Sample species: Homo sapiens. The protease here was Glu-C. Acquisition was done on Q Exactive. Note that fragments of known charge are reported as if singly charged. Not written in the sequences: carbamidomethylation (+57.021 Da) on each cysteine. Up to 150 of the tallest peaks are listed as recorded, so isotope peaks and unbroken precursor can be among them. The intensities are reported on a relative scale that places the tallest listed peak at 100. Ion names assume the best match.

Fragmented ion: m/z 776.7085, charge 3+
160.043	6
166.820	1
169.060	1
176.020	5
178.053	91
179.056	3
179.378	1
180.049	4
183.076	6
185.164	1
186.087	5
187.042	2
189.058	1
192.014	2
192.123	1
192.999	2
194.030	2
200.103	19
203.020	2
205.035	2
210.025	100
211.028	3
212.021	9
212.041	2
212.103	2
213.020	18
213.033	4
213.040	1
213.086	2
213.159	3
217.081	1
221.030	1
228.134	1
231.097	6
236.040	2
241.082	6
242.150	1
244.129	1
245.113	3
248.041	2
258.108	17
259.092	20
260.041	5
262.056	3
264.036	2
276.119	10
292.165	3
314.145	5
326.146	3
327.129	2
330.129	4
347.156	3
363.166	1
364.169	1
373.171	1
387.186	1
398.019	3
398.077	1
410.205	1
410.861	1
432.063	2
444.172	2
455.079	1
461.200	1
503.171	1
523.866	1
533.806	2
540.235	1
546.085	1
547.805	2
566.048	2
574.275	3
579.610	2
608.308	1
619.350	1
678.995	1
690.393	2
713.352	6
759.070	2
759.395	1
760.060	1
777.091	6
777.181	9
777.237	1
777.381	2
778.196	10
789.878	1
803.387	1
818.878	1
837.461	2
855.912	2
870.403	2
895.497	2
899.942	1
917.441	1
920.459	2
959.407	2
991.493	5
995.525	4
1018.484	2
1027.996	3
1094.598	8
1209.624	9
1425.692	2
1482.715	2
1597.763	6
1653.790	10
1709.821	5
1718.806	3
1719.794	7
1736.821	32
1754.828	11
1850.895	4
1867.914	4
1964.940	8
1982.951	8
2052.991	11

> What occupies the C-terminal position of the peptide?
The residue is glutamate (E).

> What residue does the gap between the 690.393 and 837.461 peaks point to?
The gap equals 147.068 and corresponds to phenylalanine (F), which has a residue mass of 147.068.

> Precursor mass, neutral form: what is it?
A neutral mass of 2327.104 Da follows from (m/z − 1.00728) × 3.

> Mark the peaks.
276.119	y2 +QE
347.156	y3 +A
461.200	y4 +N
574.275	y5 +I
200.103	b2 +AQ
363.166	b3 +Y
619.350	b5 +KK
690.393	b6 +A
837.461	b7 +F
995.525	b9 +SA
1094.598	b10 +V
547.805	b10^2
1209.624	b11 +D
1425.692	b13 +TD
713.352	b13^2
1482.715	b14 +G
1653.790	b16 +NG
1754.828	b17 +T
1867.914	b18 +I
991.493	b19^2 +N
2052.991	b20 +A
258.108	y2-H2O
259.092	y2-NH3
330.129	y3-NH3
444.172	y4-NH3
183.076	b2-NH3
789.878	b15-H2O^2
818.878	b16-NH3^2
1736.821	b17-H2O
1850.895	b18-NH3
1964.940	b19-NH3
1018.484	b20-NH3^2
314.145	int NAQ
373.171	int SAVD
387.186	int AVDT

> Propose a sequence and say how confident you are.
- AQYKKAFSAVDTDGNGTINAQE | confident

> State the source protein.
Calmodulin-like protein 5 (CALML5, Q9NZT1), residues 11 to 32.

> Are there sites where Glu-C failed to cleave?
The peptide contains none.

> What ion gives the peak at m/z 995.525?
m/z 995.525 represents b9, namely the first 9 residues (AQYKKAFSA), charge 1+.